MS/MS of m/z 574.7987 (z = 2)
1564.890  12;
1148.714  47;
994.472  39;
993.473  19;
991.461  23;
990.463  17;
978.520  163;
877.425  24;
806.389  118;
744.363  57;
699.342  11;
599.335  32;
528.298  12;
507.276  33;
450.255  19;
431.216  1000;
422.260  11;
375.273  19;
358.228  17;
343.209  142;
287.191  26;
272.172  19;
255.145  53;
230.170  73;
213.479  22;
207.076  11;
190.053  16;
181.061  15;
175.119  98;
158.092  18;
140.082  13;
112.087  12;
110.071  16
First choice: [+229.1629]-GYGPSDAPR
Posterior probability: 99%
Mods: a TMT 6/10/11-plex tag on the N-terminus | Calculated monoisotopic mass: 1147.5825 Da | Precursor mass error: +0.3 ppm | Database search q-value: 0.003 | Protein's organism: Homo sapiens | Measured neutral mass: 1147.583 Da | Residues whose order the peaks leave open: P4-D6
Matched peaks:
m/z 175.119: y1
m/z 272.172: y2
m/z 343.209: y3
m/z 699.342: y7
m/z 287.191: b1
m/z 450.255: b2
m/z 507.276: b3
m/z 806.389: b6
m/z 877.425: b7
m/z 158.092: y1-NH3
m/z 255.145: y2-NH3
m/z 422.260: a2
m/z 112.087: imm. R-NH3
m/z 230.170: cleaved tag

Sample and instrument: Organism: Homo sapiens. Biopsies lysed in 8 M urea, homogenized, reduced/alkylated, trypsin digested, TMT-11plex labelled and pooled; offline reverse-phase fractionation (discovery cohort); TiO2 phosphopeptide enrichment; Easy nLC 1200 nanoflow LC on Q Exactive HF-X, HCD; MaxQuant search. Sample conditions: material: esophageal biopsy; multiplexed: Barrett's esophagus, paired adjacent normal and non-Barrett's control biopsies. Digestion: trypsin. Measurements were performed with Q Exactive HF-X as the instrument. Peaks come from MaxQuant's processed lists, in which most multiply charged fragments are given as 1+.